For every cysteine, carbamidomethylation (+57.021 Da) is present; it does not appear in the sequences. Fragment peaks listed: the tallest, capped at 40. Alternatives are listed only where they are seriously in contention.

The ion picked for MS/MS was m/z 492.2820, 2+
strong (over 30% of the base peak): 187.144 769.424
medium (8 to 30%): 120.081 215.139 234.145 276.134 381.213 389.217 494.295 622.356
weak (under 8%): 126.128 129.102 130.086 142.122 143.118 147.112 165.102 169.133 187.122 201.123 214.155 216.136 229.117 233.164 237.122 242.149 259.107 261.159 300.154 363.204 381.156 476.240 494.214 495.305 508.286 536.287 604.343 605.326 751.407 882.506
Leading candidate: TLFQIFSK - 99%
Modifications: none | Theoretical neutral mass: 982.5488 Da | Precursor mass error: +0.7 ppm | Share of listed intensity explained: 90% | From protein: von Willebrand factor (VWF, P04275) | Location: 1364-1371 | Neutral mass: 982.549 Da | Cleavage: one end was not made by the enzyme
Peak identities: 147.112 y(1), 234.145 y(2), 381.213 y(3), 494.295 y(4), 622.356 y(5), 769.424 y(6), 882.506 y(7), 215.139 b(2), 129.102 y(1)-H2O, 130.086 y(1)-NH3, 216.136 y(2)-H2O, 363.204 y(3)-H2O, 604.343 y(5)-H2O, 605.326 y(5)-NH3, 751.407 y(6)-H2O, 187.144 a(2), 214.155 int(QI-CO), 233.164 int(LF-CO), 242.149 int(QI), 261.159 int(LF), 276.134 int(FQ), 389.217 int(LFQ), 536.287 int(FQIF), 120.081 Imm-F

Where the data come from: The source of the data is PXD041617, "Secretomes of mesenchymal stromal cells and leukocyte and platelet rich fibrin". Sample source (organism): Homo sapiens. Sample conditions: material: L-PRF conditioned medium; extract: conditioned medium, 3 kDa ultrafiltration. Proteins were cut into peptides with trypsin. The spectra come from LTQ Orbitrap Elite, and fragmentation was by HCD.